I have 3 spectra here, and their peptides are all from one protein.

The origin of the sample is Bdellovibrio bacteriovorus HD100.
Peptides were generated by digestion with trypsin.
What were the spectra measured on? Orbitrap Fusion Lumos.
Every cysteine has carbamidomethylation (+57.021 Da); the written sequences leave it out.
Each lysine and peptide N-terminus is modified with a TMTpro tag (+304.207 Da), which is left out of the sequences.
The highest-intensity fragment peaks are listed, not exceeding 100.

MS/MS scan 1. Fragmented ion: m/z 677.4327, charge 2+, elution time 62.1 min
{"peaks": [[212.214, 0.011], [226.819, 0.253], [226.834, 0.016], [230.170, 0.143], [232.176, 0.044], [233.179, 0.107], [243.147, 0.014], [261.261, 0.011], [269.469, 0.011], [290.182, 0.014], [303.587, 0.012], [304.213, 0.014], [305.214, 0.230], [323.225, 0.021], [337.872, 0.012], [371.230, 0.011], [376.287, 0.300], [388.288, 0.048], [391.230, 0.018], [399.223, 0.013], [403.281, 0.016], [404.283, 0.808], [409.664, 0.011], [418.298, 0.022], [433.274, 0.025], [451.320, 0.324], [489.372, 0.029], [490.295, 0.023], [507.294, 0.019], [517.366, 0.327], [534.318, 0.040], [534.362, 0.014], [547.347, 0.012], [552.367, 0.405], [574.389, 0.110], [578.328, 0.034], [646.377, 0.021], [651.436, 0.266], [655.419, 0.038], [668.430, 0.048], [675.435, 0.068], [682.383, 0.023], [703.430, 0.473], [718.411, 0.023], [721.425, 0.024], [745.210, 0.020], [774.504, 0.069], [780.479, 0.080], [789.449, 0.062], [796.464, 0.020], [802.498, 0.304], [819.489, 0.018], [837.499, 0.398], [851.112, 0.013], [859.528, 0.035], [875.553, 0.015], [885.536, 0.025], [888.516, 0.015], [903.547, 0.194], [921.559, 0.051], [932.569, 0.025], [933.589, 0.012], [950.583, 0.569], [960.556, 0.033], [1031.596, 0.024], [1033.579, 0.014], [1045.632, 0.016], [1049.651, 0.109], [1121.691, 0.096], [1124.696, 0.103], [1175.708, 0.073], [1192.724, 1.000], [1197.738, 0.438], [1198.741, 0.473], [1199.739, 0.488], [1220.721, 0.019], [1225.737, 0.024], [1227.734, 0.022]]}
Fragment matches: 404.28 [b1]; 950.58 [y6]; 703.43 [b4]; 552.37 [y2]; 837.50 [y5]; 517.37 [b2]; 451.32 [y1]; 802.50 [b5]; 376.29 [a1]; 651.44 [y3]; 305.21 [tag ion]; 903.55 [b6]; 574.39 [b3]; 780.48 [y4]; 774.50 [a5]; 675.44 [a4]; 668.43 [prec-H2O++]; 489.37 [a2]; 885.54 [b6-H2O]; 932.57 [y6-H2O]; 819.49 [y5-H2O]; 875.55 [a6]; 534.36 [y2-H2O]; 399.22 [internal-LGEV]
Best hit: VLGEVTK - secure

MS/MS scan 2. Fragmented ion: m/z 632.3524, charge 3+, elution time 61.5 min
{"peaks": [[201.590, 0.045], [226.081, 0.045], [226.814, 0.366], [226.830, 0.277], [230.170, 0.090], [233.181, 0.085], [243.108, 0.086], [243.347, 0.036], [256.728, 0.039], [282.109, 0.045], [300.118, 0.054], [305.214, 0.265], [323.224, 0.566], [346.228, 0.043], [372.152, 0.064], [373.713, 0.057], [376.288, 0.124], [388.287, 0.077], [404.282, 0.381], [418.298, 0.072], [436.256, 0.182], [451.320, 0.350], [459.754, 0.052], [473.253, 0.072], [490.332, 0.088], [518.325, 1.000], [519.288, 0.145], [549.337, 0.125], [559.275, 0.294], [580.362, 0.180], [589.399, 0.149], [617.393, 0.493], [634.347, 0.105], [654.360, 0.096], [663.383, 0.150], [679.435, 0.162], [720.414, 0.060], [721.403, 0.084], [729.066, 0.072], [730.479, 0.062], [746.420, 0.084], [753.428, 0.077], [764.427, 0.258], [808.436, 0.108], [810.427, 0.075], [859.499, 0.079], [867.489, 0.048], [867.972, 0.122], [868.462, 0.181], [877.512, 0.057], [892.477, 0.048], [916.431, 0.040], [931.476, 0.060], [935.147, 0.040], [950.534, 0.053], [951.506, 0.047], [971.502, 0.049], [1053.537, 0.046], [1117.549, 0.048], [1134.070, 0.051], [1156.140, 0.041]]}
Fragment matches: 404.28 [b1]; 451.32 [y1]; 559.28 [b7++]; 305.21 [tag ion]; 580.36 [y2]; 679.44 [y3]; 376.29 [a1]; 808.44 [b4]; 721.40 [b3]; 473.25 [b5++]; 950.53 [y6]; 1117.55 [b7]
Best hit: VWMSHGDVVEK - secure

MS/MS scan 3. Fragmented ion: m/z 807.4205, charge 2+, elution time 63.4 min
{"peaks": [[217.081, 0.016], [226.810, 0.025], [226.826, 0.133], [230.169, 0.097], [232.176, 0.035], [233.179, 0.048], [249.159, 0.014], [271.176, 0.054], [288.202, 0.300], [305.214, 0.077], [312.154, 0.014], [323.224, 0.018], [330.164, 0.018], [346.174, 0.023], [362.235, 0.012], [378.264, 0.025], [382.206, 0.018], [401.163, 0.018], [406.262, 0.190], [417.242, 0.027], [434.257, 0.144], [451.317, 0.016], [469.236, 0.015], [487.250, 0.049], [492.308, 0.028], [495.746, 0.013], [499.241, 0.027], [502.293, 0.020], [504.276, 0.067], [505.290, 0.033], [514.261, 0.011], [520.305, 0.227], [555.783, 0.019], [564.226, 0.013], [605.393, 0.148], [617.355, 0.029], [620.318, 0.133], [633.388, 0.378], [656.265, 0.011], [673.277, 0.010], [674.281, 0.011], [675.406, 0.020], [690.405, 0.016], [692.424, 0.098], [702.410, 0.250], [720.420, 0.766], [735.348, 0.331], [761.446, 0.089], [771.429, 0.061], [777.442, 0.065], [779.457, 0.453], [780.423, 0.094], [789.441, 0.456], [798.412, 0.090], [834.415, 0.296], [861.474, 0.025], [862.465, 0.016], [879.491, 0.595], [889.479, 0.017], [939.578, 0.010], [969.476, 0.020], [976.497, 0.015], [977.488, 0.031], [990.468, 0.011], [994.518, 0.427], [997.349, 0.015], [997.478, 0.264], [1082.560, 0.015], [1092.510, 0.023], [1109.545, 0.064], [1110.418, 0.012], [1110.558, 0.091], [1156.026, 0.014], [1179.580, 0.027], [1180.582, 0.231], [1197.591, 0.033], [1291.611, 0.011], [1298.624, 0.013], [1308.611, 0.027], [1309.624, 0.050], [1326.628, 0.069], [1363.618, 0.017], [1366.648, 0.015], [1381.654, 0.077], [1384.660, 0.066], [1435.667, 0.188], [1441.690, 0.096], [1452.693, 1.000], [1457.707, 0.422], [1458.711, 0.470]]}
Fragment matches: 879.49 [y7]; 994.52 [y8]; 735.35 [b4]; 288.20 [y2]; 834.42 [b5]; 997.48 [b6]; 1180.58 [y10]; 406.26 [a1]; 434.26 [b1]; 620.32 [b3]; 780.42 [y6]; 1110.56 [b7]; 798.41 [prec-H2O++]; 305.21 [tag ion]; 1326.63 [b9]; 504.28 [y4]; 1109.55 [y9]; 271.18 [y2-NH3]; 487.25 [y4-NH3]; 505.29 [b2]; 1197.59 [b8]; 977.49 [y8-NH3]; 617.36 [y5]; 417.24 [y3]; 1179.58 [b8-H2O]; 861.47 [y7-H2O]; 1092.51 [y9-NH3]; 969.48 [a6]; 382.21 [y6-NH3++]; 401.16 [internal-ADDV]; 330.16 [internal-ISE]; 862.47 [y7-NH3]; 1082.56 [a7]; 312.15 [internal-ISE-H2O]
Best hit: EADDVYISELR - secure

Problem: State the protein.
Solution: GMP synthase [glutamine-hydrolyzing] (guaA, Q6MLD2).

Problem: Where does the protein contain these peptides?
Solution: VWMSHGDVVEK (122-132), VLGEVTK (393-399), EADDVYISELR (407-417).

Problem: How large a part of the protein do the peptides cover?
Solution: 29 of 506 amino acid residues (6%).